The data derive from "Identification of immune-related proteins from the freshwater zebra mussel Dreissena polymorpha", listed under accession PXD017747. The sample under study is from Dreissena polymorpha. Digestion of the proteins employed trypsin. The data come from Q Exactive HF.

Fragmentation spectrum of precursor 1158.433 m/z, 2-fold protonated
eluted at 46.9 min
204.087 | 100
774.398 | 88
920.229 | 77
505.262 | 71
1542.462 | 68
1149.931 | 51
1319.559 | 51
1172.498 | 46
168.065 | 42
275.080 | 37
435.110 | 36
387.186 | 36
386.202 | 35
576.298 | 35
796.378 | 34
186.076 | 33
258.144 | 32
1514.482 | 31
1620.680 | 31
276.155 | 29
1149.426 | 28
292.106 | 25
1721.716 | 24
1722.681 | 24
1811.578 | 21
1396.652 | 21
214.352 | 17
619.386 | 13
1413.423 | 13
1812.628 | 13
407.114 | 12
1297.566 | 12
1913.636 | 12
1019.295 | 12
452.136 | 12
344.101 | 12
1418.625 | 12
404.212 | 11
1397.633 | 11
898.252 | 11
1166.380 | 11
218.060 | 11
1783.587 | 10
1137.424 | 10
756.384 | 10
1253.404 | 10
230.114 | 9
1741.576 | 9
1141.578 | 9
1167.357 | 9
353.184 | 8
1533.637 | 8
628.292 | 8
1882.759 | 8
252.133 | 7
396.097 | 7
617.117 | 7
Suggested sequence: C(+57.02)GGC(+57.02)C(+57.02)TSDVFSC(+57.02)EPTATQEK and a sodium ion in place of a proton (+21.982 Da), position not fixed by the fragments (probable)
Source protein: Platelet-derived growth factor (PDGF) family profile domain-containing protein (DPMN_116218, A0A9D4QTC7)
Residues: 110-129
Organism: Dreissena polymorpha
Measured neutral mass: 2314.851 Da
Interpreted peaks: y_2 276.155, y_3 404.212, y_4 505.262, y_5 576.298, y_7 774.398, y_11 1297.566, y_12 1396.652, y_13 1533.637, y_14 1620.680, y_15 1721.716, b_2 218.060, b_3 275.080, b_4 435.110, b_8 920.229, b_9 1019.295, b_10 1166.380, b_11 1253.404, b_12 1413.423, b_13 1542.462, b_16 1811.578, y_2-H2O 258.144, y_3-H2O 386.202, y_3-NH3 387.186, y_7-H2O 756.384, a_4 407.114, a_13 1514.482, precursor-H2O 2+ 1149.426, precursor-NH3 2+ 1149.931, int(TQ) 230.114, int(PTATQE) 628.292